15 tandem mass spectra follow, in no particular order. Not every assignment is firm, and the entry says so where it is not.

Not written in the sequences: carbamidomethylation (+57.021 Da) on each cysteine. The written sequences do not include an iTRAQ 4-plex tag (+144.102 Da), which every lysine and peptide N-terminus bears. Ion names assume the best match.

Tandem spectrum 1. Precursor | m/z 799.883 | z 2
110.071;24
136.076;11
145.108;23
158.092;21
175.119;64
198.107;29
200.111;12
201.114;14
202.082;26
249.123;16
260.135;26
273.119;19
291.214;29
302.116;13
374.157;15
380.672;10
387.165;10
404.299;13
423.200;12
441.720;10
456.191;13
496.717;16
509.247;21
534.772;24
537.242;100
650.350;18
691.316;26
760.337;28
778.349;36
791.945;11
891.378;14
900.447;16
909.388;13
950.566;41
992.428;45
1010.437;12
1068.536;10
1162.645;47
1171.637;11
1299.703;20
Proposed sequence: unidentified
Observed mass: 1597.751 Da

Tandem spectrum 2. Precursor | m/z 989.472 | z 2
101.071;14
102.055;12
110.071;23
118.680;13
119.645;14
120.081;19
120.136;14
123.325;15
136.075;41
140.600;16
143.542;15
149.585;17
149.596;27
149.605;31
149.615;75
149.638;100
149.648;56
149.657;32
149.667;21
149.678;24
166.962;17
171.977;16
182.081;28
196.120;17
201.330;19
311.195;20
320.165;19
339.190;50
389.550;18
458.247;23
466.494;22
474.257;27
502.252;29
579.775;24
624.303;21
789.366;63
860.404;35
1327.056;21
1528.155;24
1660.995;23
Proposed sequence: not identified
Observed mass: 1976.929 Da

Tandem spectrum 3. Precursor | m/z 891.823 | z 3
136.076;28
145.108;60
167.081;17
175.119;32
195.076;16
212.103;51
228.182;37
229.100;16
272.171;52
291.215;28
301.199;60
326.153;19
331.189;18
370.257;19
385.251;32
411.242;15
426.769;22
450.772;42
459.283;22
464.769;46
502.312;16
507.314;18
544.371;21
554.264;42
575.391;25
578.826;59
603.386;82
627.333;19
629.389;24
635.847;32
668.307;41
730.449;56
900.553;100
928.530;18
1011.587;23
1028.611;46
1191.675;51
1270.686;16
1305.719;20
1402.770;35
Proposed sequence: not identified
Observed mass: 2672.447 Da

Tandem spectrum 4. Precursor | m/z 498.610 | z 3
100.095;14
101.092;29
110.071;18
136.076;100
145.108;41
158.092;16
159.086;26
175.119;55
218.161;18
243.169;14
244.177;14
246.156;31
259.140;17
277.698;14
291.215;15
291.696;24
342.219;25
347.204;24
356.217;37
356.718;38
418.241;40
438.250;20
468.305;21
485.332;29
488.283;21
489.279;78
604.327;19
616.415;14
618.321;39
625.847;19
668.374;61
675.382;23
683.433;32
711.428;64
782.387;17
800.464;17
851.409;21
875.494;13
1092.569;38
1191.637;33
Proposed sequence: not identified
Observed mass: 1492.808 Da

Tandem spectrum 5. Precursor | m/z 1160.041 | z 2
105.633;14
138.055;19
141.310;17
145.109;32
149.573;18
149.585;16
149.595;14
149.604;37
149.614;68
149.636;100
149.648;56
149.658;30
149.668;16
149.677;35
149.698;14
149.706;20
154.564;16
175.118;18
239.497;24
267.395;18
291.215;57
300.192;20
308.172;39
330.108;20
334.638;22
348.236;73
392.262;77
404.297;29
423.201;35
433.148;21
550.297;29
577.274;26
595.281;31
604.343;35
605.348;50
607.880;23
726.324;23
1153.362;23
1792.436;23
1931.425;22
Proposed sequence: unknown
Observed mass: 2318.067 Da

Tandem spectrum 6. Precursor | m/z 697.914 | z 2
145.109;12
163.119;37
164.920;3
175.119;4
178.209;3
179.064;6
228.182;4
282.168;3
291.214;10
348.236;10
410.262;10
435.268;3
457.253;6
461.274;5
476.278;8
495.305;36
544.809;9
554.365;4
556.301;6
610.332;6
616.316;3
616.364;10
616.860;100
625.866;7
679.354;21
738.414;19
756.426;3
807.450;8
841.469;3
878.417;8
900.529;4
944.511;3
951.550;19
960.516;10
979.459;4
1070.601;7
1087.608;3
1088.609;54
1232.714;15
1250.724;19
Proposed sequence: unknown
Observed mass: 1393.813 Da

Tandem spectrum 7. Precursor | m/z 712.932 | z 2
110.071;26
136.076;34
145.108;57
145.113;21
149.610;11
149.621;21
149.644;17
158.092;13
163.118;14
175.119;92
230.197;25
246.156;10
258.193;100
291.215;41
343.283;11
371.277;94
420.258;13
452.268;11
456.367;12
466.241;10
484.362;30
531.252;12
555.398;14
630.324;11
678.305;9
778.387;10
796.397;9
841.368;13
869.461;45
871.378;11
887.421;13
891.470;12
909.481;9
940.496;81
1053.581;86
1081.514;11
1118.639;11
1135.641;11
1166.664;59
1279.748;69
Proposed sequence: not identified
Observed mass: 1423.849 Da

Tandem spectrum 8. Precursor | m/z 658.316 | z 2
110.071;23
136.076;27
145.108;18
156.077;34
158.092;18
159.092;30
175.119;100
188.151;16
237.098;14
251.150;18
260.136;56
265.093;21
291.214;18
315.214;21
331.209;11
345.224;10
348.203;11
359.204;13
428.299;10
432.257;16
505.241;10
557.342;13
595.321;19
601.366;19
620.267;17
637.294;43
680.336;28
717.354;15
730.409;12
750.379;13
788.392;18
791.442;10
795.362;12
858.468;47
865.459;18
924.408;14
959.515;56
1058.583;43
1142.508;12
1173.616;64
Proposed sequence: unassigned
Observed mass: 1314.617 Da

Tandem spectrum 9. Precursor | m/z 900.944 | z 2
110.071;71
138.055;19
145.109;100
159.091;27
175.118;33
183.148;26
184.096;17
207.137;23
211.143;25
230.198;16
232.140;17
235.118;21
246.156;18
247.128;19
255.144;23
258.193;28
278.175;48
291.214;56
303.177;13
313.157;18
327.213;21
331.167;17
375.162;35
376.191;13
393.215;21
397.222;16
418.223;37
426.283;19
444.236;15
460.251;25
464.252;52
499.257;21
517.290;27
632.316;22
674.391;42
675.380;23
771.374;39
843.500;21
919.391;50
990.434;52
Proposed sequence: no confident match
Observed mass: 1799.873 Da

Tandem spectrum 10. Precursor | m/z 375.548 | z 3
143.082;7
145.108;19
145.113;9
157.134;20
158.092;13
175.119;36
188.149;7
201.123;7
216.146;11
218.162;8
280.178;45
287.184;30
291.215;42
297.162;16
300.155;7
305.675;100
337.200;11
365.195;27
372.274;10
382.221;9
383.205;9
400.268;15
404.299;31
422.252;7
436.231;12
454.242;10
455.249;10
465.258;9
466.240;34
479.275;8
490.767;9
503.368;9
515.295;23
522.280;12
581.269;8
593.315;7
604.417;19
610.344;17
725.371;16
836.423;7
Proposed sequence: none found
Observed mass: 1123.622 Da

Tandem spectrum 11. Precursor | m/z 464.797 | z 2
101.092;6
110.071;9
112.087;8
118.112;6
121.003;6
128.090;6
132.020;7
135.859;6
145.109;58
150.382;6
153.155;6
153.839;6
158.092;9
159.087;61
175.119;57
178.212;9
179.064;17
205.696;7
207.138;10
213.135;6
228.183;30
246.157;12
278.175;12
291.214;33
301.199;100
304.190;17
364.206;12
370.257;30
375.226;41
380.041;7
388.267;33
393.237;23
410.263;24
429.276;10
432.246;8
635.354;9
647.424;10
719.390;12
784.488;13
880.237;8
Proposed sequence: none found
Observed mass: 927.579 Da

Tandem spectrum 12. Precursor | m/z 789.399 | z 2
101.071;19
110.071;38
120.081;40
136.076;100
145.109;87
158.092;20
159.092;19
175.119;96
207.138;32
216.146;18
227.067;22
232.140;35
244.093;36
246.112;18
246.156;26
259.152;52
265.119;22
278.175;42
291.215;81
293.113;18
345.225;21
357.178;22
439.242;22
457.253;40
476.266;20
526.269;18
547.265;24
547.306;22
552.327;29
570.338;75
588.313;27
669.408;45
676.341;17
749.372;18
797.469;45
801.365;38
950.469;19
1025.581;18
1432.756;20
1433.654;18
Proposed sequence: no peptide assigned
Observed mass: 1576.783 Da

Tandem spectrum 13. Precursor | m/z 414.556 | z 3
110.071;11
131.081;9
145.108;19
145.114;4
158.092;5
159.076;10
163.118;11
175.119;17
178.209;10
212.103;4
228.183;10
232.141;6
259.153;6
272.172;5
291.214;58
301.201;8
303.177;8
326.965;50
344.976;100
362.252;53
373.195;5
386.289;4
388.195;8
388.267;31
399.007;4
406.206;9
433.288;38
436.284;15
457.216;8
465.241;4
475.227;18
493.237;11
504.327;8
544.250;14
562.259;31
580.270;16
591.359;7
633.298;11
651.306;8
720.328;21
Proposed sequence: no confident match
Observed mass: 1240.646 Da

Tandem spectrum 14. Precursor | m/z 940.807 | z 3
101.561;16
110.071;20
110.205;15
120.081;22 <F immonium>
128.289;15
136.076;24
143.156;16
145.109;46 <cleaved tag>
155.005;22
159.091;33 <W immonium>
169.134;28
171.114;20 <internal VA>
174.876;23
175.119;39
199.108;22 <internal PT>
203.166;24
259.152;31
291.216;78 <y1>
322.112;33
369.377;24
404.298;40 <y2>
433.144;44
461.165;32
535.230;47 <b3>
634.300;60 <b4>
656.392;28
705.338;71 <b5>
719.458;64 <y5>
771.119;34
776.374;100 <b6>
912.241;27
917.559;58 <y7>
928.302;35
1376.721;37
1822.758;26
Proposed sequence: TCEVAAWCPVENDAGVPTPAFLK 90%
Molecular formula: C120[13C]6H194N30[15N]2O37S2
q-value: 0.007
Protein match: P2X purinoceptor 4 (P2rx4, Q9JJX6)
Taxon: Mus musculus
Observed mass: 2819.399 Da

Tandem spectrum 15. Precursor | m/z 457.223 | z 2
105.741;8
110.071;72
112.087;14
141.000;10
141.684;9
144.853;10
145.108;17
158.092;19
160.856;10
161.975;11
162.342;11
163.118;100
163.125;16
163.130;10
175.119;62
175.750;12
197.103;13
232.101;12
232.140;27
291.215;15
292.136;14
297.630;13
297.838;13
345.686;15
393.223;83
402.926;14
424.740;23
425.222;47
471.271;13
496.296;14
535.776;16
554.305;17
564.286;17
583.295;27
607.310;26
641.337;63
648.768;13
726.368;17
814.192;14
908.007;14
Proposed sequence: unknown
Observed mass: 912.431 Da

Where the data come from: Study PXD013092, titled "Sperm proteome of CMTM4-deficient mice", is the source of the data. Taxonomy: Mus musculus. The sample: material: sperm; itraq mix: Cmtm4 knockout and wild type. The proteins were cleaved with trypsin. Acquisition was done on Q Exactive.